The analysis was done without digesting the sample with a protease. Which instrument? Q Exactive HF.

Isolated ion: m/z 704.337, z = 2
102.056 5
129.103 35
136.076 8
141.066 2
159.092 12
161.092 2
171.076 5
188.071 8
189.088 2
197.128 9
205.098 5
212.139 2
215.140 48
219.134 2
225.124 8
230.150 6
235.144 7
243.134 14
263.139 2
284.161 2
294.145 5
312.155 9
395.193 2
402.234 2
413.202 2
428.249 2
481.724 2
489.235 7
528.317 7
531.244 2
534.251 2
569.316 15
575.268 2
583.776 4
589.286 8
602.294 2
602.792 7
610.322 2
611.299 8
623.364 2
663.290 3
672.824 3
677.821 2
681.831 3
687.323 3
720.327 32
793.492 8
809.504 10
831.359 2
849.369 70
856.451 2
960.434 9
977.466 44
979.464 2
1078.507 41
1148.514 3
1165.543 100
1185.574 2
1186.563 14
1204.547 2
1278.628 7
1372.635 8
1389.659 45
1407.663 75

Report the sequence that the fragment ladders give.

The neutral mass calculated from the precursor m/z 704.337 and charge 2+ is 1406.659 Da.

From the C-terminus, the y series, with water plus one proton (19.018) as its origin:
y1 205.098: +186.080 = W
y 589.286: +384.188 = a gap, not read here
y 720.327: +131.041 = M
y 849.369: +129.042 = E
y 977.466: +128.097 = K
y 1078.507: +101.041 = T
y 1165.543: +87.036 = S
y 1278.628: +113.085 = L/I
Last y ion to whole peptide (MH+): 129.04 = E

Partial sequence: ELSTKEM[384.188 Da]W. L stands for leucine or isoleucine, which have the same mass.

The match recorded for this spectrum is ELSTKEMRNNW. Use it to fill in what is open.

384.188 = RNN (calculated 384.187)
The whole peptide comes to 1406.661 Da, against 1406.659 measured.

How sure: firm
Peak annotations:
  205.098 y1
  589.286 y4
  720.327 y5
  849.369 y6
  977.466 y7
  489.235 y7(2+)
  1078.507 y8
  1165.543 y9
  1278.628 y10
  243.134 b2
  602.294 b10(2+)
  831.359 y6-H2O
  960.434 y7-NH3
  531.244 y8-NH3(2+)
  1148.514 y9-NH3
  225.124 b2-H2O
  312.155 b3-H2O
  413.202 b4-H2O
  1185.574 b10-H2O
  1186.563 b10-NH3
  102.056 a1
  215.140 a2
  1407.663 prec
  161.092 ST-CO internal
  171.076 ST-H2O internal
  189.088 ST internal
  212.139 TK-H2O internal
  230.150 TK internal
  159.092 Imm-W